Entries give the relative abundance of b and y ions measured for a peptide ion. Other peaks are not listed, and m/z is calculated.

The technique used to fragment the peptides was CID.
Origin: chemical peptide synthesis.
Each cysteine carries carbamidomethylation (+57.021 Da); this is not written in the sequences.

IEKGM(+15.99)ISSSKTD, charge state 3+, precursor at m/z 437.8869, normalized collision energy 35
<pre>
> 214.629; I=90 = b4^2+
> 235.092; I=30 = y2
> 243.134; I=100 = b2
> 269.129; I=30 = y5^2+
> 288.147; I=40 = b5^2+
> 312.645; I=140 = y6^2+
> 344.689; I=200 = b6^2+
> 363.187; I=20 = y3
> 369.187; I=20 = y7^2+
> 388.205; I=280 = b7^2+
> 428.250; I=50 = b4
> 431.721; I=230 = b8^2+
> 450.219; I=90 = y4
> 471.216; I=10 = y9^2+
> 535.263; I=679 = y10^2+
> 537.251; I=559 = y5
> 539.284; I=120 = b10^2+
> 575.286; I=110 = b5
> 589.808; I=50 = b11^2+
> 599.785; I=999 = y11^2+
> 624.284; I=260 = y6
> 688.370; I=70 = b6
> 737.368; I=20 = y7
> 775.402; I=10 = b7
</pre>

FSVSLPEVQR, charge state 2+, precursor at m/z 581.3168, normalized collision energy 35
<pre>
> 235.108; I=30 = b2
> 303.178; I=20 = y2
> 402.246; I=20 = y3
> 421.208; I=30 = b4
> 464.267; I=80 = y8^2+
> 507.783; I=10 = y9^2+
> 534.292; I=160 = b5
> 628.341; I=999 = y5
> 741.425; I=100 = y6
> 828.457; I=210 = y7
> 927.526; I=60 = y8
</pre>

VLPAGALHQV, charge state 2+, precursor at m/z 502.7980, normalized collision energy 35
<pre>
> 213.160; I=50 = b2
> 381.250; I=10 = b4
> 383.204; I=20 = y3
> 396.722; I=999 = y8^2+
> 444.259; I=30 = b9^2+
> 453.264; I=10 = y9^2+
> 622.392; I=10 = b7
> 624.346; I=20 = y6
> 792.436; I=150 = y8
</pre>

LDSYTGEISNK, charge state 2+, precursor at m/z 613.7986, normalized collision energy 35
<pre>
> 229.118; I=214 = b2
> 261.156; I=48 = y2
> 316.150; I=119 = b3
> 324.172; I=71 = y6^2+
> 348.188; I=357 = y3
> 461.272; I=404 = y4
> 479.214; I=119 = b4
> 499.743; I=119 = y9^2+
> 580.261; I=143 = b5
> 590.314; I=95 = y5
> 637.283; I=48 = b6
> 647.336; I=738 = y6
> 748.384; I=999 = y7
> 766.325; I=119 = b7
> 879.409; I=190 = b8
> 911.447; I=262 = y8
> 966.441; I=71 = b9
> 998.479; I=856 = y9
> 1080.484; I=24 = b10
> 1113.506; I=119 = y10
</pre>